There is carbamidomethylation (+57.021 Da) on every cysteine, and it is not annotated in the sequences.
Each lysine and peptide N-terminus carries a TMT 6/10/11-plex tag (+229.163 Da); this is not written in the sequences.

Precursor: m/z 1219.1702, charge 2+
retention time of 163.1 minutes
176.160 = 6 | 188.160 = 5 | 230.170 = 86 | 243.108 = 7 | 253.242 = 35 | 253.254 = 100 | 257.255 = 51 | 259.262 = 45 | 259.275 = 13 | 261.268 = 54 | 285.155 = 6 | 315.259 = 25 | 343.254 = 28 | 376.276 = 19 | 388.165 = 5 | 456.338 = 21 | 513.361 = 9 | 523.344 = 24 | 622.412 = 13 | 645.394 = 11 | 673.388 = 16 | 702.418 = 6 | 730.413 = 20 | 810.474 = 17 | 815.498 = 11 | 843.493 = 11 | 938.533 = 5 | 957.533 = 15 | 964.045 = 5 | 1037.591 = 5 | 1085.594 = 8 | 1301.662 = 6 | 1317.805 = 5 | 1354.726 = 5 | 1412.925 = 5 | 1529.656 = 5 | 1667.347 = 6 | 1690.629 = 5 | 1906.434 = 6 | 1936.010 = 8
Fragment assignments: 230.170 -> cleaved tag | 343.254 -> b1 | 315.259 -> a1 | 523.344 -> y2 | 456.338 -> b2 | 730.413 -> b5 | 376.276 -> y1 | 810.474 -> y5 | 673.388 -> b4 | 957.533 -> b7 | 622.412 -> y3 | 815.498 -> a6 | 645.394 -> a4 | 843.493 -> b6 | 513.361 -> b3 | 1085.594 -> b8 | 702.418 -> a5 | 285.155 -> internal GIN | 1301.662 -> b10 | 938.533 -> y6 | 388.165 -> internal LGCG | 1037.591 -> y7
Candidate: ILGCGINQSEVVQGMVFK
Estimated confidence: confident, 99%
Lower-ranked matches: n/a
Chemical formula: C102[13C]8H183N25[15N]2O30S2
Calculated mass: 2436.3275 Da
Mass error: -0.7 ppm
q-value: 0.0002
Species: Mytilus galloprovincialis
Stretches of unproven order: S9-E10, G14-M15

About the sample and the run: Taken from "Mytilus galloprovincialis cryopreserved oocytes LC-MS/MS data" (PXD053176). The biological material was derived from Mytilus galloprovincialis. Sample conditions: material: oocytes; multiplexed conditions: seawater control, DMSO 1.5 M, ethylene glycol 1.5 M, each cryoprotectant with flash freezing or monitored slow freezing; fraction: 7. Proteins were cut into peptides with trypsin. The measurements were made on LTQ Orbitrap Elite.